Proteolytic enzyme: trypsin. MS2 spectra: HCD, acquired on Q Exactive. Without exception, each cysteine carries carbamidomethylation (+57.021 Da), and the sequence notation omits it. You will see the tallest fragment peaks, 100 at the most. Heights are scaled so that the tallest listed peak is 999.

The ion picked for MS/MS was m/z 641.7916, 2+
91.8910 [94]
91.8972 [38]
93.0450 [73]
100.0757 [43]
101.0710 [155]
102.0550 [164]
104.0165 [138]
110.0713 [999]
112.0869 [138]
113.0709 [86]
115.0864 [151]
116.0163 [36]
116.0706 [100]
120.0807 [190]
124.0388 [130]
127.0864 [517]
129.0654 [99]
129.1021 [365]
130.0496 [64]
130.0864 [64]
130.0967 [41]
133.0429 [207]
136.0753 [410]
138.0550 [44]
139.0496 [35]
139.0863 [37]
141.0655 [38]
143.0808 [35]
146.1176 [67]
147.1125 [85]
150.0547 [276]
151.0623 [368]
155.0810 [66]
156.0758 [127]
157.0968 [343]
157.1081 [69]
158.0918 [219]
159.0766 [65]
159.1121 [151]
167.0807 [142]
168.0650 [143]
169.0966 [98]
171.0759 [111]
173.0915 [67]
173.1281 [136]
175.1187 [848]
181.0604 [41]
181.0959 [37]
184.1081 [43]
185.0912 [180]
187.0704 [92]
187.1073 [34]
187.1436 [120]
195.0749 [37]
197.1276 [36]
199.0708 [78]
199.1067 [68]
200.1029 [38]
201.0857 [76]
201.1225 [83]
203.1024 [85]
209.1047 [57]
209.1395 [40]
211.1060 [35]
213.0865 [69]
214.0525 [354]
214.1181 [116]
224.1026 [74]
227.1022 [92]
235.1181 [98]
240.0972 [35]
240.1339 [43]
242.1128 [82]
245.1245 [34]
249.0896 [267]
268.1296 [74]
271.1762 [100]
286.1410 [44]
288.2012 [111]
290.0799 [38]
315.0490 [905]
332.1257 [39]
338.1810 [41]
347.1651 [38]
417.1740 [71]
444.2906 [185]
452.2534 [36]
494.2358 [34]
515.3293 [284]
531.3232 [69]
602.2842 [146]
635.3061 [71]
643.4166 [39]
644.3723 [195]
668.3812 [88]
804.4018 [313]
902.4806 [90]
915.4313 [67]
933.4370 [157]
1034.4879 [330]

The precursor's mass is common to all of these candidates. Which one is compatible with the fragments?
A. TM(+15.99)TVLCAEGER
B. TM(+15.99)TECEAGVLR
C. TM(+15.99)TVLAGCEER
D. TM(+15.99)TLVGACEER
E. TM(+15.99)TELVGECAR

The answer is B, TM(+15.99)TECEAGVLR. Count of matched b and y ions: 4 for A, 9 for B, 4 for C, 4 for D and 5 for E.

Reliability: 99%
Fragment ions:
immonium E 102.0550
immonium R-17 112.0869
immonium C(cam) 133.0429
y1-18 157.1081
y1-17 158.0918
y1 175.1187
b2-64 185.0912
b2 249.0896
y2-17 271.1762
b3-64 286.1410
y2 288.2012
b3-18 332.1257
y4 444.2906
y5 515.3293
y6 644.3723
y7 804.4018
y8-18 915.4313
y8 933.4370
y9 1034.4879